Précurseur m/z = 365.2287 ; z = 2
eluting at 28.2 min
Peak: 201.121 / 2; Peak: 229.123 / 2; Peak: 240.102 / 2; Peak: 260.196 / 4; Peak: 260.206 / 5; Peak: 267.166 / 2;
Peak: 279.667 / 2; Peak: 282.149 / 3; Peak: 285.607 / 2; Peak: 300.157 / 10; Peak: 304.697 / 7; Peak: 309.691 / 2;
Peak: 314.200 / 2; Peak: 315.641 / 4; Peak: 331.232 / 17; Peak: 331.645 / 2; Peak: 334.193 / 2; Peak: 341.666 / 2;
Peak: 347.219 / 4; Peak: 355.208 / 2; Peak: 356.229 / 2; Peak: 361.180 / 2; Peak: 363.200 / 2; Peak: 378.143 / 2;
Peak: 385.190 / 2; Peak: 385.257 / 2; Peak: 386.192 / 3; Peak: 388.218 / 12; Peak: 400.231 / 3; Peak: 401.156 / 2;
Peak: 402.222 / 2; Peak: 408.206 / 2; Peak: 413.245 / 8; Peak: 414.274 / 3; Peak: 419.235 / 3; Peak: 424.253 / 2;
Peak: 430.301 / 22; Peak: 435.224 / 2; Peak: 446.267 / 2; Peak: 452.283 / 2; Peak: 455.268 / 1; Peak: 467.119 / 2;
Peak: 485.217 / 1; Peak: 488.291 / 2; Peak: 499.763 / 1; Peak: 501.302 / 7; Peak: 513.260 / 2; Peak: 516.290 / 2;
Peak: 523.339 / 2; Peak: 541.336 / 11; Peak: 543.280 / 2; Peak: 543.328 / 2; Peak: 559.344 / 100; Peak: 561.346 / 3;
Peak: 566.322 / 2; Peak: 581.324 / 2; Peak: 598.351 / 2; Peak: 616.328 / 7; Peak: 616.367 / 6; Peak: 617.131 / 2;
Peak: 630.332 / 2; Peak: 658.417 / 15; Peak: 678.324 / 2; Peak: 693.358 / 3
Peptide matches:
- AVEVALK [99%]
Modified residues: none
Chemical formula: C33H60N8O10
Monoisotopic mass: 728.4432 Da
Explained intensity: 55%
Neutral mass: 728.443 Da
Residues the ladder does not order: L6-K7
Labelled peaks: y2 (260.196), b3-H2O (282.149), b3 (300.157), y3 (331.232), parent-H2O++ (356.229), y4 (430.301), y5-H2O (541.336), y5 (559.344), y6 (658.417)

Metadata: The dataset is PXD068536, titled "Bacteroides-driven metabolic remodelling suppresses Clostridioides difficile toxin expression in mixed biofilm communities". Species of origin: Phocaeicola dorei CL02T00C15. Enzyme: trypsin. MS used: timsTOF Pro.